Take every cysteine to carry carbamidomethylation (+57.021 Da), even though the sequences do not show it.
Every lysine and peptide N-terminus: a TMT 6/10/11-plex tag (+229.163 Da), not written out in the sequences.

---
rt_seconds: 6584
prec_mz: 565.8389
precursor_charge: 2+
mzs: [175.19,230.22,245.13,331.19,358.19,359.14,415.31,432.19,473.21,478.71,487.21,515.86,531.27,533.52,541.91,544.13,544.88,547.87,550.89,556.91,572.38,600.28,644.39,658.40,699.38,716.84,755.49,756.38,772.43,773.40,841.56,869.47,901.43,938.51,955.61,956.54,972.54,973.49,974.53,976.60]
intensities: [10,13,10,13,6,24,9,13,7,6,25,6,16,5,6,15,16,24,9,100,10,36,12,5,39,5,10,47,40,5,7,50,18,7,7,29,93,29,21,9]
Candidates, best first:
1. EQIVGLSR (95%)
Molecular formula: C46[13C]4H88N13[15N]O15; Matched intensity: 61%; Backbone bonds with an ion: 7 of 7; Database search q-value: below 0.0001; Observed mass: 1129.663 Da; Order taken from the database: none
Ion assignments:
- y1, 175.19
- y2-NH3, 245.13
- a1, 331.19
- y3-NH3, 358.19
- b1, 359.14
- y4, 432.19
- b2, 487.21
- y5, 531.27
- precursor-H2O 2+, 556.91
- a3, 572.38
- b3, 600.28
- y6, 644.39
- b4, 699.38
- b5, 756.38
- y7, 772.43
- y7 iso1, 773.40
- a6, 841.56
- b6, 869.47
- b7-H2O, 938.51
- b7, 956.54

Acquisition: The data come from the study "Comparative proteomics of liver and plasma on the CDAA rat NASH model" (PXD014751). Sample source (organism): Rattus norvegicus. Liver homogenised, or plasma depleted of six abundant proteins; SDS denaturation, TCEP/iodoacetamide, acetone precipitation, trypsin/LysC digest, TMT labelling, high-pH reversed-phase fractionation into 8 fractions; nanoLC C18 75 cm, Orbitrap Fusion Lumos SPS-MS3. The protein sample was treated with trypsin for digestion. The spectra come from Orbitrap Fusion Lumos, and fragmentation was by CID. Fragment masses are of low resolution, good to about 0.5 m/z.